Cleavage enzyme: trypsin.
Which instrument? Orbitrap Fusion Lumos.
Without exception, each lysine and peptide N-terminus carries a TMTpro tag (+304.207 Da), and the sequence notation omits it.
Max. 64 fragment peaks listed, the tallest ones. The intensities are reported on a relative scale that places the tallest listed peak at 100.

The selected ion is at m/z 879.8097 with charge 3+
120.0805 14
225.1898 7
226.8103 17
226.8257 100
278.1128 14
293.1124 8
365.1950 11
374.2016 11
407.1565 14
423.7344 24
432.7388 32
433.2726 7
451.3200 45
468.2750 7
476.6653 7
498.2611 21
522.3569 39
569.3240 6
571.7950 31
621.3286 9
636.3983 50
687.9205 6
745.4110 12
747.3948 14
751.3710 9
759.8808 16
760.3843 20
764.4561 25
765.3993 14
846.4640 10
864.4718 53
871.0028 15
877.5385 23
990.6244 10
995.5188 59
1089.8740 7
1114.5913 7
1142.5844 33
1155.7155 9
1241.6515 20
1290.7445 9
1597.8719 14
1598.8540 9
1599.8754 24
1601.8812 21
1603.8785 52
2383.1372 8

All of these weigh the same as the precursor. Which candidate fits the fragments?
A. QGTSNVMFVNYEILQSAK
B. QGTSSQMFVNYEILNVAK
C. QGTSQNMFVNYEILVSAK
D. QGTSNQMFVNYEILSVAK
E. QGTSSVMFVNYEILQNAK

QGTSSVMFVNYEILQNAK, labeled E.

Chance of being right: 99%
Annotation: 120.0805 imm F; 278.1128 NY internal; 293.1124 YE internal; 407.1565 NYE internal; 433.2726 b1; 451.3200 y1; 522.3569 y2; 636.3983 y3; 747.3948 b5-H2O; 764.4561 y4; 765.3993 b5; 846.4640 b6-H2O; 864.4718 b6; 877.5385 y5; 990.6244 y6; 995.5188 b7; 1114.5913 a8; 1142.5844 b8; 1241.6515 b9